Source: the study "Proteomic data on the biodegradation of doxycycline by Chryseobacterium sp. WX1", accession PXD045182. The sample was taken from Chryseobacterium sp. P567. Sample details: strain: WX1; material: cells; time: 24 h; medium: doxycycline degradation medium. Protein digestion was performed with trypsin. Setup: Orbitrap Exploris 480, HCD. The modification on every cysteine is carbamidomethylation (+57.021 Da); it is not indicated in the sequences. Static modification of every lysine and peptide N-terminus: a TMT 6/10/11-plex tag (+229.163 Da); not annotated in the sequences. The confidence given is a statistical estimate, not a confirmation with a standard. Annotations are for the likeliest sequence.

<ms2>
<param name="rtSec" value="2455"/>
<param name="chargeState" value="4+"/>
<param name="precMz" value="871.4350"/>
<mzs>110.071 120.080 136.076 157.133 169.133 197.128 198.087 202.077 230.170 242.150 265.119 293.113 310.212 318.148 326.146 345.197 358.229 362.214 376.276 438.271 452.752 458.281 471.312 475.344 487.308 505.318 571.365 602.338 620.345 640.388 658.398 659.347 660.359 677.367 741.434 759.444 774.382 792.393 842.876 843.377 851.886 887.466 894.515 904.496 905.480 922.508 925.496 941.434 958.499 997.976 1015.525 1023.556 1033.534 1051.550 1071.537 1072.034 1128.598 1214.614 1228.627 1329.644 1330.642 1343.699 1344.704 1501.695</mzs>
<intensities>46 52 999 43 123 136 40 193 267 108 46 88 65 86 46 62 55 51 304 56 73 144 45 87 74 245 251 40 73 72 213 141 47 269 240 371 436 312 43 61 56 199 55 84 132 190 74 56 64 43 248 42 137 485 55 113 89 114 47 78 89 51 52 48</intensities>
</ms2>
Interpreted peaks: 136.076 = imm. Y, 169.133 = int(PV-CO), 197.128 = int(PV), 230.170 = whole tag, 242.150 = int(IQ), 265.119 = int(TY), 293.113 = int(YE), 310.212 = int(PVI), 345.197 = b1, 376.276 = y1, 438.271 = int(PVIQ), 458.281 = b2, 487.308 = y2-H2O, 505.318 = y2, 571.365 = b3, 602.338 = y3-H2O, 620.345 = y3, 640.388 = b4-H2O, 658.398 = b4, 677.367 = y4, 741.434 = b5-H2O, 759.444 = b5, 774.382 = y5, 887.466 = y6, 894.515 = a6, 904.496 = b6-H2O, 922.508 = b6, 925.496 = y17-H2O++, 958.499 = y7, 1015.525 = y8, 1023.556 = a7, 1033.534 = b7-H2O, 1051.550 = b7, 1214.614 = b8, 1329.644 = b9, 1330.642 = b9 13C, 1343.699 = y12, 1344.704 = y12 13C, 1501.695 = b11
Assignment: DLLSTYEYDGDNSPVIQGSALGALN[Ammonia-loss]GDEK (0.75); else something else (0.25)
Precursor neutral mass: 3481.711 Da